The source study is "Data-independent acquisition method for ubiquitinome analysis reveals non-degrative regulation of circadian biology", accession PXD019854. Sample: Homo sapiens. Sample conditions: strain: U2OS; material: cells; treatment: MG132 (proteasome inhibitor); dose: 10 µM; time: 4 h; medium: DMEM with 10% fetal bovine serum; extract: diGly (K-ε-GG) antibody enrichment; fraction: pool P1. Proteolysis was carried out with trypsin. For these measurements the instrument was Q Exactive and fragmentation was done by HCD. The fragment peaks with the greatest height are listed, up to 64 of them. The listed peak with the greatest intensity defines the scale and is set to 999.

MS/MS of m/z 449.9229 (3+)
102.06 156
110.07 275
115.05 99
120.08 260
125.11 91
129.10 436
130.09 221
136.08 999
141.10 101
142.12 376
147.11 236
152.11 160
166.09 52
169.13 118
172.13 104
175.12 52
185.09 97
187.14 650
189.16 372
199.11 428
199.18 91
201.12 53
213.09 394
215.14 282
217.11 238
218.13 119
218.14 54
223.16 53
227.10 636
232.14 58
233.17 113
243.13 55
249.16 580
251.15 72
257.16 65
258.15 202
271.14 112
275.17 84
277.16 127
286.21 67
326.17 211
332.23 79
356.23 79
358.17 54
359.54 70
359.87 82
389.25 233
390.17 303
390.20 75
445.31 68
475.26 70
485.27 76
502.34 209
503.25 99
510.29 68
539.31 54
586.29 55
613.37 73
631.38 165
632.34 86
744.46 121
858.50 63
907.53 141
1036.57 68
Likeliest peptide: LTPEYLELK[+114.0429]K
Estimated confidence: firm
Modified residues: a diglycine remnant of ubiquitin on K9 | Molecular formula: C62H102N14O19 | Monoisotopic mass: 1346.7446 Da | Error: +1.7 ppm | Explained intensity: 40% | Cleavages seen: 8 of 9 | Protein's organism: Homo sapiens | Order not shown by the fragments: L1-T2
Peak labels:
102.06 156 imm(E)
110.07 275 ?
115.05 99 ?
120.08 260 ?
125.11 91 ?
129.10 436 y(1)-H2O
130.09 221 y(1)-NH3
136.08 999 imm(Y)
141.10 101 ?
142.12 376 ?
147.11 236 y(1)
152.11 160 ?
166.09 52 ?
169.13 118 ?
172.13 104 ?
175.12 52 ?
185.09 97 ?
187.14 650 a(2)
189.16 372 ?
199.11 428 ?
199.18 91 ?
201.12 53 ?
213.09 394 ?
215.14 282 b(2)
217.11 238 ?
218.13 119 ?
218.14 54 ?
223.16 53 ?
227.10 636 ?
232.14 58 ?
233.17 113 ?
243.13 55 ?
249.16 580 ?
251.15 72 ?
257.16 65 ?
258.15 202 ?
271.14 112 ?
275.17 84 ?
277.16 127 ?
286.21 67 ?
326.17 211 ?
332.23 79 ?
356.23 79 ?
358.17 54 ?
359.54 70 ?
359.87 82 ?
389.25 233 y(2)
390.17 303 PEY internal
390.20 75 ?
445.31 68 ?
475.26 70 ?
485.27 76 ELK[+114.0429] internal
502.34 209 y(3)
503.25 99 PEYL internal
510.29 68 ?
539.31 54 ?
586.29 55 b(5)-H2O
613.37 73 y(4)-H2O
631.38 165 y(4)
632.34 86 ?
744.46 121 y(5)
858.50 63 ?
907.53 141 y(6)
1036.57 68 y(7)